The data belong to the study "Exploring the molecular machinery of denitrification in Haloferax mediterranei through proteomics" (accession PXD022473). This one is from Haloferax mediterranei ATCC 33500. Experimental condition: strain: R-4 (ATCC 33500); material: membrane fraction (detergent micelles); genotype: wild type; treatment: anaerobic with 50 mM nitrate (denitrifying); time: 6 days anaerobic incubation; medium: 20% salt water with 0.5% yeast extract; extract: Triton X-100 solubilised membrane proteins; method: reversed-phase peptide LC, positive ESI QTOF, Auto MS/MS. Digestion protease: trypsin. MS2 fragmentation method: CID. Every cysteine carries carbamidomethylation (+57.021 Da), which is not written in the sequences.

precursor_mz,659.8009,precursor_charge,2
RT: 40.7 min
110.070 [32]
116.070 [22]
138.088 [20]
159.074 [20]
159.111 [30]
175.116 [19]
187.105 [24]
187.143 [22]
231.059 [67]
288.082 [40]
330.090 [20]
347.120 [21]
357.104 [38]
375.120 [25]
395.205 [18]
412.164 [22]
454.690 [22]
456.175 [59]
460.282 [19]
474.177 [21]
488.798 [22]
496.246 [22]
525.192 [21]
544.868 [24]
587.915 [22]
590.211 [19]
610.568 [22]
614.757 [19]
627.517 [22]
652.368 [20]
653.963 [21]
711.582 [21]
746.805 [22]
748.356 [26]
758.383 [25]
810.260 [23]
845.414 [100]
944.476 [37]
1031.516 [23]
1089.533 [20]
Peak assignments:
| m/z | ion |
|---|---|
| 175.116 | y1 +R |
| 395.205 | y3 +GY |
| 496.246 | y4 +T |
| 758.383 | y6 +VY |
| 845.414 | y7 +S |
| 944.476 | y8 +V |
| 1031.516 | y9 +S |
| 231.059 | b2 +DD |
| 288.082 | b3 +G |
| 375.120 | b4 +S |
| 474.177 | b5 +V |
| 357.104 | b4-18 |
| 456.175 | b5-18 |
| 347.120 | a4 |
Putative peptide: DDGSVSVYTGYR
Probability correct: 0.99
Not ruled out: none close
Formula: C56H83N15O22
Calculated mass: 1317.5837 Da
Error: +2.7 ppm
Explained intensity: 47%
Cleavages seen: 8 of 11
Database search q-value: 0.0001
From protein: Glutamate dehydrogenase (gdhA1, I3R6K7)
Protein positions: 71-82
Organism: Haloferax mediterranei
Measured neutral mass: 1317.587 Da
Order not fixed by the main ion series: V7-Y8, G10-Y11